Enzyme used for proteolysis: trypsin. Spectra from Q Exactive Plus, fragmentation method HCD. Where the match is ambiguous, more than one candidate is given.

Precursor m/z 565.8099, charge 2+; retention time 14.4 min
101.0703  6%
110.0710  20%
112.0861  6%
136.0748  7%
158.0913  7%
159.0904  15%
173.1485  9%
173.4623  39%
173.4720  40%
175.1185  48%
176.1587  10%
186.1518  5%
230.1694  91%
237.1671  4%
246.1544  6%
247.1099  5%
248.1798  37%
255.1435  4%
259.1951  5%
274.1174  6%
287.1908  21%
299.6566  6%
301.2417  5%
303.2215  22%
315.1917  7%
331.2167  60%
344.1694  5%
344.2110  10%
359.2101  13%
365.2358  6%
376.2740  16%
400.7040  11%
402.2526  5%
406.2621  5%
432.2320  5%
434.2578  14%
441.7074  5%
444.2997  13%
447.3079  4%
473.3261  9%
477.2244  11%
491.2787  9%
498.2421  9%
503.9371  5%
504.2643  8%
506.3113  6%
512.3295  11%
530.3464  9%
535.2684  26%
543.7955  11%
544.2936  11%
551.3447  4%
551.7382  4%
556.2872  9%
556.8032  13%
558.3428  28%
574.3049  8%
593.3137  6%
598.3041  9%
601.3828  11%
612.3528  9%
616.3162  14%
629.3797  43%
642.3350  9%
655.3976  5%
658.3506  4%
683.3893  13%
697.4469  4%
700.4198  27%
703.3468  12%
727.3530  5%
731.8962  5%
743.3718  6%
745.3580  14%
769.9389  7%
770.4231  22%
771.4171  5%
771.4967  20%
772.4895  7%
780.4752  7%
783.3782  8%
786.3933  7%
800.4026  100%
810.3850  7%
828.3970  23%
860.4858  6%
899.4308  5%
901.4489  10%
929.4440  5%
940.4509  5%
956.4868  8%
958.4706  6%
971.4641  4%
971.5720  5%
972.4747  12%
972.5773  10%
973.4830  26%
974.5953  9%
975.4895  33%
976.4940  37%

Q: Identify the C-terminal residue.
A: Arginine [R].

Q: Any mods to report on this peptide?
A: Yes: a TMT 6/10/11-plex tag on the N-terminus.

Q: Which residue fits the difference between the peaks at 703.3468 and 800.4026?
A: The step is 97.0558; proline (P) has residue mass 97.0528 and matches it.

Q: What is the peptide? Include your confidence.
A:
#1 [TMT6plex]-TPPSASWR (prob. 98%)

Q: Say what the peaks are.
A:
| m/z | ion |
|---|---|
| 112.0861 | R-NH3 immonium |
| 158.0913 | y1-NH3 |
| 159.0904 | W immonium |
| 175.1185 | y1 |
| 230.1694 | cleaved tag |
| 303.2215 | a1 |
| 331.2167 | b1 |
| 344.1694 | y2-NH3 |
| 400.7040 | y7++ |
| 556.8032 | prec-H2O++ |
| 612.3528 | b4 |
| 655.3976 | a5 |
| 683.3893 | b5 |
| 703.3468 | y6 |
| 770.4231 | b6 |
| 783.3782 | y7-NH3 |
| 800.4026 | y7 |